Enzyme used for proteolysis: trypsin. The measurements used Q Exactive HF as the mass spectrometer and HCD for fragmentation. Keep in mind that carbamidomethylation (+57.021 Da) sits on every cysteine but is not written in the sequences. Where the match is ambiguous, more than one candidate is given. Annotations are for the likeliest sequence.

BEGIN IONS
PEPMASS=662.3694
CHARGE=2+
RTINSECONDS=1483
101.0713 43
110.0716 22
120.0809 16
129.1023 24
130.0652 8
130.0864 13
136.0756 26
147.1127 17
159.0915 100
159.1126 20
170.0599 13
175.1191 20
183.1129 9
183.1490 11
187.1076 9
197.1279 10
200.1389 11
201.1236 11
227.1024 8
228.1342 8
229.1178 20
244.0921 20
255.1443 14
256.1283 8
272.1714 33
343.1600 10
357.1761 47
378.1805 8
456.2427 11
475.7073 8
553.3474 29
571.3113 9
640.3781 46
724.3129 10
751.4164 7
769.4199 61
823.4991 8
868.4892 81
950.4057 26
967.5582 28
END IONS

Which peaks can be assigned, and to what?
175.1191,y1
272.1714,y2
553.3474,y5
640.3781,y6
769.4199,y7
868.4892,y8
967.5582,y9
229.1178,b2
357.1761,b3
456.2427,b4
255.1443,y2-NH3
751.4164,y7-H2O
201.1236,a2
200.1389,internal QV-CO
228.1342,internal QV
244.0921,internal DQ
256.1283,internal SPA
343.1600,internal DQV
101.0713,immonium Q

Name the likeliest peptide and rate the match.
LDQVVESPAIPR
Assignment confidence: near certain